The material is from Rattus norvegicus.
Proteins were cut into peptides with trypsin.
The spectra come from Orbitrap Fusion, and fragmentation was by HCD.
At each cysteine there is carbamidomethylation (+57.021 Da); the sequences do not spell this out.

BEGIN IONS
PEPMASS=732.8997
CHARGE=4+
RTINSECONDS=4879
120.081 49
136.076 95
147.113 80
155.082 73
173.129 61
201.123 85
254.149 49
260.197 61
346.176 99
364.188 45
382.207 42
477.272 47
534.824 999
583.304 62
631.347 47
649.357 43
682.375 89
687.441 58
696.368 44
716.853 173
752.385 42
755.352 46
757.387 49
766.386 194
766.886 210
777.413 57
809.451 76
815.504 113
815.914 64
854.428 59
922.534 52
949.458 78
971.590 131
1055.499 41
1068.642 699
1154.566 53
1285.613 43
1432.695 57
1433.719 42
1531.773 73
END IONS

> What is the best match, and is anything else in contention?
VTYLTAQGDPKEEVVMVPGVQNSLLLK 99%

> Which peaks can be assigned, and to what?
136.076 [imm(Y)] | 147.113 [y1+] | 155.082 [internal-PG] | 173.129 [a2+] | 201.123 [b2+] | 254.149 [internal-VPG] | 260.197 [y2+] | 346.176 [b3-H2O+] | 364.188 [b3+] | 382.207 [internal-PGVQ] | 477.272 [b4+] | 534.824 [y10++] | 631.347 [b6-H2O+] | 649.357 [b6+] | 682.375 [internal-PKEEVV] | 687.441 [y6+] | 716.853 [b13++] | 757.387 [b14-H2O++] | 766.386 [b14++] | 766.886 [b14++ isotope] | 777.413 [b7+] | 815.504 [y7+] | 815.914 [b15++] | 949.458 [b9+] | 971.590 [y9+] | 1068.642 [y10+] | 1432.695 [b13+] | 1531.773 [b14+]

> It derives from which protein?
Collagen alpha-1(XIV) chain (Col14a1, A6HRH1), residues 768 to 794.

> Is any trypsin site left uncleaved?
The chain stayed uncut after K11, which makes 1.

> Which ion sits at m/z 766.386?
It is b14++ at m/z 766.386: the first 14 residues (VTYLTAQGDPKEEV), charge 2+.

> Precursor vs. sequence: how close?
m/z calculated: 732.8992. Resulting error: +0.6 ppm.